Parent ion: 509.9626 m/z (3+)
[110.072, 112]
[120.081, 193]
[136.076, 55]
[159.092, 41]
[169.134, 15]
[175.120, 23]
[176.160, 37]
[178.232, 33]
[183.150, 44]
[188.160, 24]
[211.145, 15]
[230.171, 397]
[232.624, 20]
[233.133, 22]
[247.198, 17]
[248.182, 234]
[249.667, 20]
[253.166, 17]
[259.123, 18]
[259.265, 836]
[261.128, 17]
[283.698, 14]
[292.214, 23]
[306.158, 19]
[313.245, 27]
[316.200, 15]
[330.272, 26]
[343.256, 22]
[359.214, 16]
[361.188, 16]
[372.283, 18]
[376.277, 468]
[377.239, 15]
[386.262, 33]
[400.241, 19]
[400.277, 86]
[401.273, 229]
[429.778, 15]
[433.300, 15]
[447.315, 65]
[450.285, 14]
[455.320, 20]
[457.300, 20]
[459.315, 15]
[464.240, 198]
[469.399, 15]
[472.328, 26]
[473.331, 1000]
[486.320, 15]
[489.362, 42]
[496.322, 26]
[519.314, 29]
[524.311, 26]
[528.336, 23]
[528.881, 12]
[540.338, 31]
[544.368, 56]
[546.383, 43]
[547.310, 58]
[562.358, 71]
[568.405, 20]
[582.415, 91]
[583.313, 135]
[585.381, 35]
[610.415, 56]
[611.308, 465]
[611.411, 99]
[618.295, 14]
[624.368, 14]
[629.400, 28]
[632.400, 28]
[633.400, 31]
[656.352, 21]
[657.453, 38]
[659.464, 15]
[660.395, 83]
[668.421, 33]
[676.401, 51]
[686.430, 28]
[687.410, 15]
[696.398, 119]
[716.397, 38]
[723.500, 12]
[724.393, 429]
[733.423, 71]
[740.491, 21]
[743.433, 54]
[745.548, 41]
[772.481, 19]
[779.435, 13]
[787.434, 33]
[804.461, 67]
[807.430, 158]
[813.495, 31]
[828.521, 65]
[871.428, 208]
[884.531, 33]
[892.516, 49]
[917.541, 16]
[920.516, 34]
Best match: [TMT6plex]-SM[Oxidation]FLM[Oxidation]LAPK[TMT6plex] (0.99)
Modifications: a TMT 6/10/11-plex tag on the N-terminus, oxidation on M2, oxidation on M5 and a TMT 6/10/11-plex tag on K9
From protein: Translation initiation factor IF-3 (infC, P55872)
Protein positions: 161-169
Species: Bacillus subtilis
Observed mass: 1526.866 Da
Order not fixed by the main ion series: S1-M2
Interpreted peaks: 120.081 -> imm. F, 230.171 -> tag ion, 233.133 -> internal LM[Oxidation]-CO, 261.128 -> internal LM[Oxidation], 376.277 -> y(1), 400.241 -> b(2)-CH4SO, 455.320 -> y(2)-H2O, 464.240 -> b(2), 473.331 -> y(2), 524.311 -> y(7)-NH3(2+), 544.368 -> y(3), 547.310 -> b(3)-CH4SO, 583.313 -> a(3), 611.308 -> b(3), 657.453 -> y(4), 660.395 -> b(4)-CH4SO, 696.398 -> a(4), 724.393 -> b(4), 740.491 -> y(5)-CH4SO, 807.430 -> b(5)-CH4SO, 871.428 -> b(5), 920.516 -> b(6)-CH4SO

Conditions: Source species: Bacillus subtilis PY79. Sample details: strain: PY79; material: mature spores; extract: high pH reversed-phase peptide fraction; fraction: 7. The digesting enzyme was trypsin. The instrument in this experiment was Orbitrap Fusion.